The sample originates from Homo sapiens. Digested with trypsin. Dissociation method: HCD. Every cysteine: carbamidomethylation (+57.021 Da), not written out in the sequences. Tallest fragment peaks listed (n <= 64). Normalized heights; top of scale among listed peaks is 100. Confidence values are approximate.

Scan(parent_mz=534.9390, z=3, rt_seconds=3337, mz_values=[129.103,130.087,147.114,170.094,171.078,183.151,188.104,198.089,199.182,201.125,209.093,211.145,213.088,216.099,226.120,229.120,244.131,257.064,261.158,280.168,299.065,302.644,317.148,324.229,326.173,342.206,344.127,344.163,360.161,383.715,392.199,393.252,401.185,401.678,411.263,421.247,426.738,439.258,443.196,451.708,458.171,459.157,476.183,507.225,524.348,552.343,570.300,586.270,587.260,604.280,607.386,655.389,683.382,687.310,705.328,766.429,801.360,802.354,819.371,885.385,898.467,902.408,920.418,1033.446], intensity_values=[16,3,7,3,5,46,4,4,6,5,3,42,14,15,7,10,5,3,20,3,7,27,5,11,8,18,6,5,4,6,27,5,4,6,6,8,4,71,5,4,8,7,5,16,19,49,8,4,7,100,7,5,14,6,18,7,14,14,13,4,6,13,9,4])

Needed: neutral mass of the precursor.
1601.795 Da; that is (m/z − 1.00728) times 3.

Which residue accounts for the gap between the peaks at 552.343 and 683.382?
Observed difference: 131.039. Matching residue: methionine (M). Residue mass: 131.040.

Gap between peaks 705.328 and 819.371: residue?
The gap is 114.043, which matches asparagine (N), residue mass 114.043.

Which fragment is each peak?
- y_1 +K, 147.114
- y_2 +N, 261.158
- y_3 +M, 392.199
- y_4 +D, 507.225
- y_5 +P, 604.280
- y_5 2+, 302.644
- y_6 +T, 705.328
- y_7 +N, 819.371
- y_8 +T, 920.418
- b_2 +PL, 211.145
- b_3 +I, 324.229
- b_4 +D, 439.258
- b_5 +L, 552.343
- b_6 +M, 683.382
- y_1-H2O, 129.103
- y_1-NH3, 130.087
- y_2-NH3, 244.131
- y_5-H2O, 586.270
- y_6-H2O 2+, 344.163
- y_7-H2O, 801.360
- y_7-H2O 2+, 401.185
- y_7-NH3 2+, 401.678
- y_8-H2O, 902.408
- y_8-H2O 2+, 451.708
- y_9-H2O, 1033.446
- b_4-H2O, 421.247
- b_7-H2O, 766.429
- a_2, 183.151
- a_4, 411.263
- a_5, 524.348
- a_6, 655.389
- internal TN-CO, 188.104
- internal TN-H2O, 198.089
- internal ID-CO, 201.125
- internal PD, 213.088
- internal TN, 216.099
- internal ID, 229.120
- internal TNT, 317.148
- internal LID, 342.206
- internal PDM, 344.127
- internal DLM, 360.161
- internal PDMN, 458.171

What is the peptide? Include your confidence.
PLIDLMTNTPDMNK
Chance of being right: 0.99

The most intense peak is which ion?
m/z 604.280 is assigned as y_5, that is, the last 5 residues (PDMNK), charge 1+.

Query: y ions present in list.
y1, y2, y3, y4, y5, y6, y7 and y8.

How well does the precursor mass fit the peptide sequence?
With a calculated m/z of 534.9337, the error comes to +9.9 ppm.